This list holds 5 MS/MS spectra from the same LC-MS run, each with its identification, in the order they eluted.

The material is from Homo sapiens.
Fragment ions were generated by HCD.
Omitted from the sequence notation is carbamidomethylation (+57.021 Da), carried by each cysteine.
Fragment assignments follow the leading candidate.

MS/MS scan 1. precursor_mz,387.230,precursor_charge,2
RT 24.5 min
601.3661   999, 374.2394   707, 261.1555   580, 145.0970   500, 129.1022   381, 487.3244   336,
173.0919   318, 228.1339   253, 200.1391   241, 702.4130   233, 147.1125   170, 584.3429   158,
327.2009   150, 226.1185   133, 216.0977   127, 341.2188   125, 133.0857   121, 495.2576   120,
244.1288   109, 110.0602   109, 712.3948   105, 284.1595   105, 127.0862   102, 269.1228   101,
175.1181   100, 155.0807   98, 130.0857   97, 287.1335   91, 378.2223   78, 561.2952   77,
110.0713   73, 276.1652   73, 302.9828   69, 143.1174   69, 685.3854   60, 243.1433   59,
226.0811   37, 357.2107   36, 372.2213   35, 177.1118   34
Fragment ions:
y1 +K	147.1125
y2 +N	261.1555
y3 +L	374.2394
y4 +I	487.3244
y5 +N	601.3661
y6 +T	702.4130
b2 +AT	173.0919
b3 +N	287.1335
y1-H2O	129.1022
y1-NH3	130.0857
y2-H2O	243.1433
y2-NH3	244.1288
y3-NH3	357.2107
y5-NH3	584.3429
y6-NH3	685.3854
b2-H2O	155.0807
b3-H2O	269.1228
a2	145.0970
p-H2O²⁺	378.2223
int. NI-CO	200.1391
int. TN	216.0977
int. NI	228.1339
int. NIL	341.2188
Proposed peptides:
- ATNILNK: confident
PTMs: none
Chemical formula: C33H60N10O11
Theoretical neutral mass: 772.4443 Da
Taxon: Homo sapiens
Order not fixed by the main ion series: none

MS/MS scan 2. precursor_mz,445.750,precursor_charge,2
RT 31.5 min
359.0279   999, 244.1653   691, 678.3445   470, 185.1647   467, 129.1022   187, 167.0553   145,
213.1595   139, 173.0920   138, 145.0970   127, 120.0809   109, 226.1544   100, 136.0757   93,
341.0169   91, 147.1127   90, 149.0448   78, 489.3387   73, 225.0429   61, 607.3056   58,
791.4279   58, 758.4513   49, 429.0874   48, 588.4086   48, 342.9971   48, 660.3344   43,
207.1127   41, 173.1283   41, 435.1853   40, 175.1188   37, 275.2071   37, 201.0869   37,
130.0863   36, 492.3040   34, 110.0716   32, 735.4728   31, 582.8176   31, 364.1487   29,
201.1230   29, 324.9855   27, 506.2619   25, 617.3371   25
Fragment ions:
y1 +K	147.1127
y2 +P	244.1653
y4 +FD	506.2619
y5 +T	607.3056
y6 +A	678.3445
y7 +I	791.4279
b2 +VI	213.1595
y1-H2O	129.1022
y1-NH3	130.0863
y2-H2O	226.1544
y6-H2O	660.3344
a2	185.1647
int. AT-CO	145.0970
int. AT	173.0920
int. TFD	364.1487
int. ATFD	435.1853
imm F	120.0809
Proposed peptides:
- VIATFDPK: fairly confident
PTMs: none
Chemical formula: C42H67N9O12
Theoretical neutral mass: 889.4909 Da
Taxon: Homo sapiens
Order not fixed by the main ion series: F5-D6

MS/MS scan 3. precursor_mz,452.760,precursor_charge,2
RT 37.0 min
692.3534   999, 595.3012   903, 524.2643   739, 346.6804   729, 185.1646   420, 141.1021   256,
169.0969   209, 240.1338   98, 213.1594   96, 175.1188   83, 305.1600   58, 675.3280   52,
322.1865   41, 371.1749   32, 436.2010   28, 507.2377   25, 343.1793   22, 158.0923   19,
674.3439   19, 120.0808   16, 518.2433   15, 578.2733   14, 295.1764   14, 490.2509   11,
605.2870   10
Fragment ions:
y1 +R	175.1188
y2 +F	322.1865
y4 +AM	524.2643
y5 +A	595.3012
y6 +P	692.3534
y6²⁺	346.6804
b2 +LV	213.1594
y1-NH3	158.0923
y2-NH3	305.1600
y3-NH3	436.2010
y4-NH3	507.2377
y5-NH3	578.2733
y6-NH3	675.3280
a2	185.1646
int. PA-CO	141.1021
int. PA	169.0969
int. PAA	240.1338
int. PAAM	371.1749
int. PAAMF	518.2433
imm F	120.0808
Proposed peptides:
- LVPAAMFR: fairly confident
PTMs: none
Chemical formula: C42H69N11O9S
Theoretical neutral mass: 903.5000 Da
Taxon: Homo sapiens
Order not fixed by the main ion series: L1-V2, A5-M6

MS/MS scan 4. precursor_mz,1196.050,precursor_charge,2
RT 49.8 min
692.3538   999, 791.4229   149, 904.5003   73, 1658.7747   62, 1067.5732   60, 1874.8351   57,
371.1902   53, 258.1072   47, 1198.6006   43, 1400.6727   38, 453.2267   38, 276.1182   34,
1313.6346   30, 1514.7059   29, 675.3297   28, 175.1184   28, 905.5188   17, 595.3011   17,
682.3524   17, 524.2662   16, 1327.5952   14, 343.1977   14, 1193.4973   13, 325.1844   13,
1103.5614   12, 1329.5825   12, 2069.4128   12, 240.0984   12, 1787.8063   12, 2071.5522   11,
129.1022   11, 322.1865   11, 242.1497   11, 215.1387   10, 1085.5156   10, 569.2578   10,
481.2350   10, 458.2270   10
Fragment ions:
y1 +R	175.1184
y2 +F	322.1865
y3 +M	453.2267
y4 +A	524.2662
y5 +A	595.3011
y6 +P	692.3538
y7 +V	791.4229
y8 +L	904.5003
y9 +Y	1067.5732
y10 +M	1198.6006
y11 +D	1313.6346
y12 +S	1400.6727
y13 +N	1514.7059
y15 +GS	1658.7747
y16 +E	1787.8063
y17 +S	1874.8351
b3 +SST	276.1182
b12	1193.4973
y6-NH3	675.3297
b3-H2O	258.1072
b4-H2O	371.1902
int. TL	215.1387
int. LQ	242.1497
int. TLQ-H2O	325.1844
int. TLQ	343.1977
int. LQSE	458.2270
Proposed peptides:
- SSTLQSEGSNSDMYLVPAAMFR: confident
PTMs: none
Chemical formula: C101H159N27O36S2
Theoretical neutral mass: 2390.0882 Da
Taxon: Homo sapiens
Order not fixed by the main ion series: S1-T3, L4-Q5, G8-S9

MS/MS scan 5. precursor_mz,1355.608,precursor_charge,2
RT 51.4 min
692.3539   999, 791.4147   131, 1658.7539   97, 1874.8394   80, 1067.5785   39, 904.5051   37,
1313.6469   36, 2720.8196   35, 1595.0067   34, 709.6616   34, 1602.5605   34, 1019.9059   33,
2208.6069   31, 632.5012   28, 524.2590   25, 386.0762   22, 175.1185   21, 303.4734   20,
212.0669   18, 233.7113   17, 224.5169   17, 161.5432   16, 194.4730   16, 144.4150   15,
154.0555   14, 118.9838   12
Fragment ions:
y1 +R	175.1185
y4 +AMF	524.2590
y6 +PA	692.3539
y7 +V	791.4147
y8 +L	904.5051
y9 +Y	1067.5785
y11 +DM	1313.6469
y15	1658.7539
y17 +SE	1874.8394
Proposed peptides:
- FDGSSTLQSEGSNSDMYLVPAAMFR: fairly confident
PTMs: none
Chemical formula: C116H176N30O41S2
Theoretical neutral mass: 2709.2051 Da
Taxon: Homo sapiens
Order not fixed by the main ion series: F1-Q8, S9-E10, G11-S14, D15-M16, P20-A21, A22-F24